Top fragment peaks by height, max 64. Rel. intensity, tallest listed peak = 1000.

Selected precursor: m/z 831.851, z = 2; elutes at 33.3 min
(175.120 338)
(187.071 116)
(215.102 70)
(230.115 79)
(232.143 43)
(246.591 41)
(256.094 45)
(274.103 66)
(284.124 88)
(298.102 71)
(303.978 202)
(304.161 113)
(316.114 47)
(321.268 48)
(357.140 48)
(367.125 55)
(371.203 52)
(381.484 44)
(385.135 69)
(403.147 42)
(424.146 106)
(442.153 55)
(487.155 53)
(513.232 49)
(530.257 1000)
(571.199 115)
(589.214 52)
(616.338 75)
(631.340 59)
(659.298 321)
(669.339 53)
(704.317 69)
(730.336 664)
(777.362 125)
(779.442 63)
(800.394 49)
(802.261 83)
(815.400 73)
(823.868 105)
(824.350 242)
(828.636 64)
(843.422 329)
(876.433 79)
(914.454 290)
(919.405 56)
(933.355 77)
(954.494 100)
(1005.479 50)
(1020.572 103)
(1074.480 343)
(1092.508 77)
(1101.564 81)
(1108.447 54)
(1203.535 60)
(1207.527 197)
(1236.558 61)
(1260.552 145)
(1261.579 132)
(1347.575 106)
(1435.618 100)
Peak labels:
- 175.120: y1
- 304.161: y2
- 530.257: y4
- 659.298: y5
- 730.336: y6
- 843.422: y7
- 914.454: y8
- 1074.480: y9
- 1203.535: y10
- 1260.552: y11
- 1347.575: y12
- 187.071: b2
- 316.114: b3
- 403.147: b4
- 589.214: b6
- 933.355: b9
- 513.232: y4-NH3
- 298.102: b3-H2O
- 385.135: b4-H2O
- 442.153: b5-H2O
- 571.199: b6-H2O
- 802.261: b8-H2O
- 256.094: internal GES-H2O
- 274.103: internal GES
Candidate sequences:
- EGESGEC(cam)ALAEPEER (very strong, 99%)
Modifications: carbamidomethylation on C7; Monoisotopic mass: 1661.6839 Da; Explained intensity: 61%; Bonds covered: 12 of 14; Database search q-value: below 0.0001; Observed mass: 1661.687 Da; Residues whose order the peaks leave open: E1-G2, P12-E13

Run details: The sample was obtained from Bos taurus. Sample conditions: material: testes parenchyma. The protein sample was treated with trypsin for digestion. Precursors were fragmented using HCD; instrument: Q Exactive.